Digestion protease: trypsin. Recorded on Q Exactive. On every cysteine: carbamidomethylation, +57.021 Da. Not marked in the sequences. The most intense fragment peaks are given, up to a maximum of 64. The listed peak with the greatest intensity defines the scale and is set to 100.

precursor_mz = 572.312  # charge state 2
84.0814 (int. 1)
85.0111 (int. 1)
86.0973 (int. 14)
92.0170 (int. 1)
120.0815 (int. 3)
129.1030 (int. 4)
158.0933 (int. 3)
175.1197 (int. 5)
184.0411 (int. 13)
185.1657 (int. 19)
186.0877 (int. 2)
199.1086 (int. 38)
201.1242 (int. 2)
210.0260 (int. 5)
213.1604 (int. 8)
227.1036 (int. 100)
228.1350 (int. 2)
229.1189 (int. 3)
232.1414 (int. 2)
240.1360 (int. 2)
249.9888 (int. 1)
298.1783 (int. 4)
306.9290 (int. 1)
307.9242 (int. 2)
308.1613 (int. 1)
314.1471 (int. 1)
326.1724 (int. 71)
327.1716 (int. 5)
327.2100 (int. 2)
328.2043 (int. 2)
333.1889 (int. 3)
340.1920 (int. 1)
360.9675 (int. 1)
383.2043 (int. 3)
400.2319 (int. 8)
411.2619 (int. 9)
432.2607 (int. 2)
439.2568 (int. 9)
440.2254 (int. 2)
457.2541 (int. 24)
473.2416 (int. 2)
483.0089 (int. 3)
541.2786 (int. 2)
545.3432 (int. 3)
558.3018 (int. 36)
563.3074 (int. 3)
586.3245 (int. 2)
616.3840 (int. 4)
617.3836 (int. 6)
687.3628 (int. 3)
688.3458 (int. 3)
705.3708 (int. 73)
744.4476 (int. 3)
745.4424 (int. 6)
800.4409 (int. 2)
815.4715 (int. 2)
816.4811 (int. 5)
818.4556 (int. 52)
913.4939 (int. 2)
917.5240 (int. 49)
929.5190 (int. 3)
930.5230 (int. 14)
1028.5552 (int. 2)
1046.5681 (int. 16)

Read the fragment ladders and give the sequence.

Precursor neutral mass is 1142.609 Da (m/z 572.312, charge state 2+).

y series read C-terminus first; origin at water plus a proton (19.018):
y1 175.1197: +156.1019 = R
y2 232.1414: +57.0217 = G
y4 400.2319: +168.0905 = maybe A + P; order not shown
y5 457.2541: +57.0222 = G
y6 558.3018: +101.0477 = T
y7 705.3708: +147.0690 = F
y8 818.4556: +113.0848 = L/I
y9 917.5240: +99.0684 = V
y10 1046.5681: +129.0441 = E
What is left from the last y ion to MH+: 97.05 = P

From the N-terminus, the b series, with one proton (1.007) as its origin:
b2 227.1036: +226.0963 = maybe E + P; order not shown
b3 326.1724: +99.0688 = V
b4 439.2568: +113.0844 = L/I
b5 586.3245: +147.0677 = F

Together the steps give PEVLFTG[168.0905 Da]GR, with each open stretch written as its mass. L = Leu or Ile.

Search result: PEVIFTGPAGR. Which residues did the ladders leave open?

168.0905 = PA (calculated 168.090)
Whole peptide: calculated 1142.608 Da, measured 1142.609.

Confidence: 99%
Ions assigned:
86.0973 → immonium L/I
120.0815 → immonium F
158.0933 → y1-NH3
175.1197 → y1
199.1086 → a2
201.1242 → int. EV-CO
227.1036 → b2
229.1189 → int. EV
232.1414 → y2
298.1783 → a3
308.1613 → b3-H2O
326.1724 → b3
383.2043 → y4-NH3
400.2319 → y4
411.2619 → a4
439.2568 → b4
440.2254 → y5-NH3
457.2541 → y5
541.2786 → y6-NH3
558.3018 → y6
563.3074 → prec-H2O(2+)
586.3245 → b5
688.3458 → y7-NH3
705.3708 → y7
800.4409 → y8-H2O
818.4556 → y8
917.5240 → y9
1028.5552 → y10-H2O
1046.5681 → y10
Probably mixed in: VINAQALVTGR [z=2] - b2 213.1604, y3 333.1889, y4 432.2607, y5 545.3432, y6 616.3840, y8 815.4715, y9 929.5190